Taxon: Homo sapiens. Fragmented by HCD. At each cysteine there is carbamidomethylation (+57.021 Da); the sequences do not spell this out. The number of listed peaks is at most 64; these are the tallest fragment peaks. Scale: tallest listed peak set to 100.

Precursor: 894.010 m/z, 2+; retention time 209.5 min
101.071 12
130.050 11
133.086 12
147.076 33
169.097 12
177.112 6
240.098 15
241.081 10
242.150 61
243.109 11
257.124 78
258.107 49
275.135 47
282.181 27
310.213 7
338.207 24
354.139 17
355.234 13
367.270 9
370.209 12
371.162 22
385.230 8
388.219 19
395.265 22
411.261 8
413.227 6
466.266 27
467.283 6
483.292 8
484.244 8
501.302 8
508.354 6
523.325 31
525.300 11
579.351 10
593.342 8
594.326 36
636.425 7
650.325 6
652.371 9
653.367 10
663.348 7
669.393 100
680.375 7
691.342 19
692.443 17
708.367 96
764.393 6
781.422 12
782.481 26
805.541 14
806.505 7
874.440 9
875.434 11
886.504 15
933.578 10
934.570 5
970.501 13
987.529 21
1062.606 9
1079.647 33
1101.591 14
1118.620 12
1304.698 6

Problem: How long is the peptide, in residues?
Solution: Its length is 16 residues.

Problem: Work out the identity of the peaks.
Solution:
y1	147.076
y2	275.135
y3	388.219
y4	501.302
y6	669.393
y7	782.481
y10	1079.647
b3	338.207
b4	466.266
b5	594.326
b6	708.367
b10	1118.620
y1-NH3	130.050
y2-H2O	257.124
y2-NH3	258.107
y3-H2O	370.209
y4-H2O	483.292
y6-NH3	652.371
b6-NH3	691.342
b8-H2O	874.440
b8-NH3	875.434
b9-H2O	987.529
b10-NH3	1101.591
a3	310.213
a6	680.375
int(PA)	169.097
int(IQ)	242.150
int(QN)	243.109
int(LPA)	282.181
int(IIQ)	355.234
int(LLPA)	395.265
int(PSLL)	411.261
int(PALLQ)	523.325
int(PSLLPA)	579.351
immonium Q	101.071

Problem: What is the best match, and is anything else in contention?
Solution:
1) [Gln->pyro-Glu]-QIIQQNPSLLPALLQQ - firm, 99%

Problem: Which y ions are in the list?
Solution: y1, y2, y3, y4, y6, y7 and y10.

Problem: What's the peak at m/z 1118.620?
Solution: The peak at m/z 1118.620 comes from b10, that is, the first 10 residues (QIIQQNPSLL), charge 1+.

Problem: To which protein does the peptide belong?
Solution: UV excision repair protein RAD23 homolog B (RAD23B, P54727), residues 290 to 305.

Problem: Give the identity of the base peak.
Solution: Ion y6 is the peak at m/z 669.393: the last 6 residues (PALLQQ), charge 1+.